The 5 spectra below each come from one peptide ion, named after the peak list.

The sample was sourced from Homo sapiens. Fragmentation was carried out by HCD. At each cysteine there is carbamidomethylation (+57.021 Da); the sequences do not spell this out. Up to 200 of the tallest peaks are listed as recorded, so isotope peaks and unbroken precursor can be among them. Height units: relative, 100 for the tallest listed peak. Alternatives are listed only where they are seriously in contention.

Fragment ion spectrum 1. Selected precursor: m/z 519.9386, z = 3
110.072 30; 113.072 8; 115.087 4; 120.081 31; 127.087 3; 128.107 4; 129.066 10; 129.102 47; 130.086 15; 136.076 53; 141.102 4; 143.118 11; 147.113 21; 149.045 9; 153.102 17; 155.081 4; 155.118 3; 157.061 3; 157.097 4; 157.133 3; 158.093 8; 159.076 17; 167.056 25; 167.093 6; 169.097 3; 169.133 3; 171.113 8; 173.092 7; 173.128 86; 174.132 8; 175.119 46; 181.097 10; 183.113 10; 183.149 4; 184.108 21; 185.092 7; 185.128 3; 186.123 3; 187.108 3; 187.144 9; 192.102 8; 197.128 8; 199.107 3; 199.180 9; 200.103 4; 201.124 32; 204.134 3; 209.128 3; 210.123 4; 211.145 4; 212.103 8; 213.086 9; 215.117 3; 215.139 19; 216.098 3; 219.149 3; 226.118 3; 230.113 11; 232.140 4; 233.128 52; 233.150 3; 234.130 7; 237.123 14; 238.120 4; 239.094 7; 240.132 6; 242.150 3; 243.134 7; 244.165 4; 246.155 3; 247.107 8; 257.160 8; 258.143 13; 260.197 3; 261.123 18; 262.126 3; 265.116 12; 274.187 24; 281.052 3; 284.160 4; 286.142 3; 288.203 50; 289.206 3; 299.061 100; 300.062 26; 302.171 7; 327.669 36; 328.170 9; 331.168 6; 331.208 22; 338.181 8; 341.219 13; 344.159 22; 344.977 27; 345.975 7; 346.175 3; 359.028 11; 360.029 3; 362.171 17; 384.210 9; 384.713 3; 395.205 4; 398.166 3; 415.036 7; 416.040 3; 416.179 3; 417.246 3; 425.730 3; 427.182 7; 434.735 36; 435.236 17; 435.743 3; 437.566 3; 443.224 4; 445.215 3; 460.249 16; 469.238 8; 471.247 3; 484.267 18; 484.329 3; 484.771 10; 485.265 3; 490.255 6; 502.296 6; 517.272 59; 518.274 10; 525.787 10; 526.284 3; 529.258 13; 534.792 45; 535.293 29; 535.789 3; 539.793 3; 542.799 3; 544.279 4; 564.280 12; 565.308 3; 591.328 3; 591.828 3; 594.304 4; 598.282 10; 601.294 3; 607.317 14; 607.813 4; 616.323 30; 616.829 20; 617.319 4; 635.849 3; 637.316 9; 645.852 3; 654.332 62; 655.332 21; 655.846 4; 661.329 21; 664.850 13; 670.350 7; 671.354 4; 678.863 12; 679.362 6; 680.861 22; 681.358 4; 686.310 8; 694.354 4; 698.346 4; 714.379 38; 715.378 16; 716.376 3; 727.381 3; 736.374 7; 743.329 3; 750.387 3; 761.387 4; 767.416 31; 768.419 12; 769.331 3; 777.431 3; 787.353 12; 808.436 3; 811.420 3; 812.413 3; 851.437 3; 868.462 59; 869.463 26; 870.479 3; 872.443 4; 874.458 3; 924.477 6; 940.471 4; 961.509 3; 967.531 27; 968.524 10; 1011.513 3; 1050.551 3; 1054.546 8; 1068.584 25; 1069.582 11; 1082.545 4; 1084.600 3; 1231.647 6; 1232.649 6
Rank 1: AGTPYTVTLHGEVRG (prob. 0.99)
Marked peaks:
imm H	110.072
b2	129.066
imm Y	136.076
b3-H2O	212.103
y2-NH3	215.117
b3	230.113
y2	232.140
TVT-H2O internal	284.160
TVT internal	302.171
y6^2+	327.669
y6^2+ 13C	328.170
y3	331.208
TPY-H2O internal	344.159
TPY internal	362.171
y7^2+	384.210
y7^2+ 13C	384.713
y8-H2O^2+	425.730
y8^2+	434.735
y8^2+ 13C	435.236
y4-NH3	443.224
y4	460.249
y9^2+	484.267
y9^2+ 13C	484.771
y5	517.272
y5 13C	518.274
y10-H2O^2+	525.787
y10^2+	534.792
y10^2+ 13C	535.293
y11-H2O^2+	607.317
y11-H2O^2+ 13C	607.813
y11^2+	616.323
y11^2+ 13C	616.829
y6	654.332
y6 13C	655.332
y12-H2O^2+	655.846
y12^2+	664.850
y7-NH3	750.387
y7	767.416
y7 13C	768.419
y8-NH3	851.437
y8	868.462
y8 13C	869.463
y9	967.531
y10	1068.584
y10 13C	1069.582
y11	1231.647
y11 13C	1232.649

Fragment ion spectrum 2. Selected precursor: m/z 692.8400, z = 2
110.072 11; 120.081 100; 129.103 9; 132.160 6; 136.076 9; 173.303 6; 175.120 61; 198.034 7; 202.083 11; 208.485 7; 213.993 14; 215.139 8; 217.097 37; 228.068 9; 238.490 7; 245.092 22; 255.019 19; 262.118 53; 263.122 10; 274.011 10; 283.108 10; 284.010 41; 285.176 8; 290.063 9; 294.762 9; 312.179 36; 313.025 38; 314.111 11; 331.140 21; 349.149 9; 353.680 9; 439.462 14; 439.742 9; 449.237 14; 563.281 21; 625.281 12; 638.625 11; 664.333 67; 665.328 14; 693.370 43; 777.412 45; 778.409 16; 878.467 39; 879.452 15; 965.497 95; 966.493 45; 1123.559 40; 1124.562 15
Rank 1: FNSASTLTNHHR (prob. 0.99)
Marked peaks:
imm H	110.072
imm F	120.081
y1	175.120
NS internal	202.083
TL internal	215.139
b2-NH3	245.092
b2	262.118
b2 13C	263.122
y2	312.179
b3-H2O	331.140
b3	349.149
y7^2+	439.742
y3	449.237
y4	563.281
y5	664.333
y6	777.412
y6 13C	778.409
y7	878.467
y8	965.497
y8 13C	966.493
y10	1123.559
y10 13C	1124.562

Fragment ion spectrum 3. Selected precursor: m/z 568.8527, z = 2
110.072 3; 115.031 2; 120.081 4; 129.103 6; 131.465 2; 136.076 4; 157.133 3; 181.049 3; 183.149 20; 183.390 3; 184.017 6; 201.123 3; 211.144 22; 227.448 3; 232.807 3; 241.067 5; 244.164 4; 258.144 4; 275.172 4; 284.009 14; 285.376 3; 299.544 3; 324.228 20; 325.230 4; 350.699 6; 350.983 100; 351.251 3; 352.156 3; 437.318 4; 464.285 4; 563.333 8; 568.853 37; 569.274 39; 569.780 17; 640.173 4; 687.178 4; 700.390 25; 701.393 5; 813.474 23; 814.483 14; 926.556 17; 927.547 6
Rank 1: PLLLHYRPK (prob. 0.99)
Marked peaks:
imm H	110.072
y1-H2O	129.103
imm Y	136.076
a2	183.149
b2	211.144
y2	244.164
b3	324.228
b3 13C	325.230
y5^2+	350.699
b4	437.318
y4	563.333
precursor^2+	568.853
y5	700.390
y5 13C	701.393
y6	813.474
y6 13C	814.483
y7	926.556

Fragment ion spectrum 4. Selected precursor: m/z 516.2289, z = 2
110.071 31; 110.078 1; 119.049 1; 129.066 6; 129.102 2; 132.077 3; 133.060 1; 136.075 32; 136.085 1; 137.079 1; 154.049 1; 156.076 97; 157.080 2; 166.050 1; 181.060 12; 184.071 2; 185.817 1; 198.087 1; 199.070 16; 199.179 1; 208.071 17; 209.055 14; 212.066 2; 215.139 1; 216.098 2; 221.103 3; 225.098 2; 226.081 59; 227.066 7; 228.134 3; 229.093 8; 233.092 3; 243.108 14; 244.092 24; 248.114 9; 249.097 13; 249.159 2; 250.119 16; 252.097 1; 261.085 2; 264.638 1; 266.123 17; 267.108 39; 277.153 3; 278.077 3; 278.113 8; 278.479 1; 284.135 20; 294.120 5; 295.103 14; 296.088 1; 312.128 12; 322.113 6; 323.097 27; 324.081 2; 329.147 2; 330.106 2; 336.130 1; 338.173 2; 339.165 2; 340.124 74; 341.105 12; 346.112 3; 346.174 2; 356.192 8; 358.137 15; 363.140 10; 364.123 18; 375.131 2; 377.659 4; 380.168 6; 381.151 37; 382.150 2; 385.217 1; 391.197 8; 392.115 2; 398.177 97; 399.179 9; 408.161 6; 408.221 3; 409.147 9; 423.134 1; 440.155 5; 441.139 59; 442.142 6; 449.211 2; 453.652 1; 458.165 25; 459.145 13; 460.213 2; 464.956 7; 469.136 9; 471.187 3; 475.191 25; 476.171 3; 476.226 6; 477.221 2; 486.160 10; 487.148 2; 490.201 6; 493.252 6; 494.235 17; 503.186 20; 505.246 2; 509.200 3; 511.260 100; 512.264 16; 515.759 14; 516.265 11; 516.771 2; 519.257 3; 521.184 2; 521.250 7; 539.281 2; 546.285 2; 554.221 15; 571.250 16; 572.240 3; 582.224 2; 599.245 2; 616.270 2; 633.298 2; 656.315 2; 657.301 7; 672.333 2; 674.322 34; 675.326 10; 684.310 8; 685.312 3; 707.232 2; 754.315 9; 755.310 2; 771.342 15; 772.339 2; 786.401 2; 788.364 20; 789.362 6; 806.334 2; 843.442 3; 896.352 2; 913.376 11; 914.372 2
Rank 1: ENNYLNQH (prob. 0.99)
Marked peaks:
imm H	110.071
imm Y	136.075
imm Y 13C	137.079
y1	156.076
y1 13C	157.080
a2	216.098
b2-H2O	226.081
b2-NH3	227.066
LN internal	228.134
NN internal	229.093
NQ internal	243.108
b2	244.092
YL-CO internal	249.159
NY-CO internal	250.119
y2-H2O	266.123
y2-NH3	267.108
YL internal	277.153
NY internal	278.113
y2	284.135
b3-H2O	340.124
b3-NH3	341.105
LNQ internal	356.192
b3	358.137
y3-H2O	380.168
y3-NH3	381.151
NYL internal	391.197
y3	398.177
y3 13C	399.179
y4-H2O	493.252
y4-NH3	494.235
b4-H2O	503.186
y4	511.260
y4 13C	512.264
YLNQ internal	519.257
b5-H2O	616.270
y5-NH3	657.301
y5	674.322
y5 13C	675.326
y6-NH3	771.342
y6-NH3 13C	772.339
y6	788.364
y6 13C	789.362

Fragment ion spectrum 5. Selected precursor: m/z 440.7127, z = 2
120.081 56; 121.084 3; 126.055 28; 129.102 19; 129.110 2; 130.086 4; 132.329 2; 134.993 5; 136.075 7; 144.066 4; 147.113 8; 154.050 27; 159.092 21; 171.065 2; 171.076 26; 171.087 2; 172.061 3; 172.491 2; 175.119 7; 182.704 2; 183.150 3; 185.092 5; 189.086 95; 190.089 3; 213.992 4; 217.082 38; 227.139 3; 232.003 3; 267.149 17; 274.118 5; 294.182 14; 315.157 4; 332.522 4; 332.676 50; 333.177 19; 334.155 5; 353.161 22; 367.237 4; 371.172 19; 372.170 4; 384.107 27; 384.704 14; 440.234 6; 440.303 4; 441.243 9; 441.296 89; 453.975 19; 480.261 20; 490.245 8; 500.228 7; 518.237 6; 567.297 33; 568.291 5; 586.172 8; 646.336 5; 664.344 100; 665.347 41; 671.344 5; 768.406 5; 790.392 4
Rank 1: SEPSWFK (prob. 0.99)
Marked peaks:
imm F	120.081
imm F 13C	121.084
y1-H2O	129.102
y1-NH3	130.086
y1	147.113
imm W	159.092
PS internal	185.092
a2	189.086
a2 13C	190.089
b2	217.082
SW internal	274.118
y2	294.182
y5^2+	332.676
y5^2+ 13C	333.177
WF internal	334.155
PSW-H2O internal	353.161
PSW internal	371.172
y3	480.261
PSWF internal	518.237
y4	567.297
y5-H2O	646.336
y5	664.344
y5 13C	665.347